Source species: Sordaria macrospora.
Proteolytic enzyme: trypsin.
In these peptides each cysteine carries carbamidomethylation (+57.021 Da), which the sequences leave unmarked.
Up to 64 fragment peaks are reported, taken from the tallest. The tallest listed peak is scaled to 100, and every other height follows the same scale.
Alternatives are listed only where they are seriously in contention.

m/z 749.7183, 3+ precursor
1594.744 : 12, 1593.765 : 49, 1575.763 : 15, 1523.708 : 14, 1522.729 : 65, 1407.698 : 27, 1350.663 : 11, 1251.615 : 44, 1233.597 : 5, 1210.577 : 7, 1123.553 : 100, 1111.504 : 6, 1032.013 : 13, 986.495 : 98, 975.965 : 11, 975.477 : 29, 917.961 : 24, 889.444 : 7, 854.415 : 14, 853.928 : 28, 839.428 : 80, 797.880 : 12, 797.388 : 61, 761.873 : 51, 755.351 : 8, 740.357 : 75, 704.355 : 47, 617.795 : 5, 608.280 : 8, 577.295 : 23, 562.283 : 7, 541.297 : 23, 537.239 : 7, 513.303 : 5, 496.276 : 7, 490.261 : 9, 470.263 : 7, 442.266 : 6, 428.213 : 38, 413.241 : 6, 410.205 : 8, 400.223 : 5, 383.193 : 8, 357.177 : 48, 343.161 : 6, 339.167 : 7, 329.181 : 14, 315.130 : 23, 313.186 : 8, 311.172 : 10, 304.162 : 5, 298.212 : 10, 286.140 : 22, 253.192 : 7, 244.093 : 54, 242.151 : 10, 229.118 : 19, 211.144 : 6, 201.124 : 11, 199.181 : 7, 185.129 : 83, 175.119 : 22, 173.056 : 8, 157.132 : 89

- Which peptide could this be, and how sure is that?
  #1 ALIDGAIAN[+0.9840]GVQHFVYSSVER [99%]

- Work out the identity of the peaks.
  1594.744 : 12 ?, 1593.765 : 49 y14, 1575.763 : 15 y14-H2O, 1523.708 : 14 ?, 1522.729 : 65 y13, 1407.698 : 27 y12, 1350.663 : 11 ?, 1251.615 : 44 y10, 1233.597 : 5 y10-H2O, 1210.577 : 7 ?, 1123.553 : 100 y9, 1111.504 : 6 ?, 1032.013 : 13 y19++, 986.495 : 98 y8, 975.965 : 11 ?, 975.477 : 29 y18++, 917.961 : 24 y17++, 889.444 : 7 y16++, 854.415 : 14 ?, 853.928 : 28 y15++, 839.428 : 80 y7, 797.880 : 12 ?, 797.388 : 61 y14++, 761.873 : 51 y13++, 755.351 : 8 ?, 740.357 : 75 y6, 704.355 : 47 y12++, 617.795 : 5 y10-NH3++, 608.280 : 8 ?, 577.295 : 23 y5, 562.283 : 7 y9++, 541.297 : 23 b6, 537.239 : 7 ?, 513.303 : 5 a6, 496.276 : 7 ?, 490.261 : 9 y4, 470.263 : 7 b5, 442.266 : 6 a5, 428.213 : 38 ?, 413.241 : 6 b4, 410.205 : 8 int FVY, 400.223 : 5 ?, 383.193 : 8 ?, 357.177 : 48 int IDGA, 343.161 : 6 int AN[+0.9840]GV, 339.167 : 7 ?, 329.181 : 14 ?, 315.130 : 23 ?, 313.186 : 8 int GAIA, 311.172 : 10 ?, 304.162 : 5 y2, 298.212 : 10 b3, 286.140 : 22 int IDG, 253.192 : 7 ?, 244.093 : 54 int DGA, 242.151 : 10 int GAI, 229.118 : 19 int ID, 211.144 : 6 ?, 201.124 : 11 int ID-CO, 199.181 : 7 ?, 185.129 : 83 b2, 175.119 : 22 y1, 173.056 : 8 int DG, 157.132 : 89 a2

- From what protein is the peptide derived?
  NmrA-like domain-containing protein (SMACR_07756, A0A8S8ZQV8), residues 119 to 139.